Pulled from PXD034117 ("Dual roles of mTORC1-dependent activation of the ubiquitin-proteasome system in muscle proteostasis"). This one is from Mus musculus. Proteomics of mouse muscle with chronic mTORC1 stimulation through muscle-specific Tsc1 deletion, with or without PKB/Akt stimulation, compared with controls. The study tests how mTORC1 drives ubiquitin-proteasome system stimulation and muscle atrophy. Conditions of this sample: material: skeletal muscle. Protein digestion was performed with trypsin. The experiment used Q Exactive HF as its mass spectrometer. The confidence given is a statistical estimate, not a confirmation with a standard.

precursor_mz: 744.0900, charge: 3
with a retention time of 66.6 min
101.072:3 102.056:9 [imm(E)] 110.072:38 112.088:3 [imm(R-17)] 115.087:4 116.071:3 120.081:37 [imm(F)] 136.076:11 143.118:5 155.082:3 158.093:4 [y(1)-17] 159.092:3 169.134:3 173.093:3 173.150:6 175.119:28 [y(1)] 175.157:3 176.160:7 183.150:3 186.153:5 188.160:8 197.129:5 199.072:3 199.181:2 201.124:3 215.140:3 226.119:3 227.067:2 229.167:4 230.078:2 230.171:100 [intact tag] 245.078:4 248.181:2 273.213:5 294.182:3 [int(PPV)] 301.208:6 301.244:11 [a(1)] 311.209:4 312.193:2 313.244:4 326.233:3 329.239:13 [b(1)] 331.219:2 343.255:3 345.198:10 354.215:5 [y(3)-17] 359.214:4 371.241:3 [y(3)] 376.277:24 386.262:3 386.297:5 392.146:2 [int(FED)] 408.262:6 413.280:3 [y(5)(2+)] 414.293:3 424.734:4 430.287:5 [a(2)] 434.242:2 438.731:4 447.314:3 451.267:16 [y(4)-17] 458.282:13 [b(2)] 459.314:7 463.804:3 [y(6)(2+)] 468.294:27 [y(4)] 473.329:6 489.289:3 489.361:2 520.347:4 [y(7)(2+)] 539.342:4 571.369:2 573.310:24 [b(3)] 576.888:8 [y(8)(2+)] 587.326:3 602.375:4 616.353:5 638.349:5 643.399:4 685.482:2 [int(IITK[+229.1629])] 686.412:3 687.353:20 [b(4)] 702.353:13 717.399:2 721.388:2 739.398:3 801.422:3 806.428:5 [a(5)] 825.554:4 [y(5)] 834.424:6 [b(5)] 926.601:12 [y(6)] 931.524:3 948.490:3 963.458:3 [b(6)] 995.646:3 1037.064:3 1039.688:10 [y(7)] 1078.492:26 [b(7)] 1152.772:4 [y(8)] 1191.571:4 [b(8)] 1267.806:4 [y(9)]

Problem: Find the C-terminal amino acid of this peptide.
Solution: R = arginine.

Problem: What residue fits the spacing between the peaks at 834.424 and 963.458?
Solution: Gap of 129.034 observed, consistent with residue mass 129.043 for glutamate (E).

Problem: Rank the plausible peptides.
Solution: {"[+229.1629]-VEDNFEDIITK[+229.1629]PPVR": "very high, 99%"}
Probably co-isolated: [+229.1629]-DIEDVFYK[+229.1629] [z=2] - 376.277 [y(1)] | 539.342 [y(2)] | 587.326 [b(3)] | 686.412 [y(3)] | 702.353 [b(4)] | 801.422 [b(5)] | 948.490 [b(6)]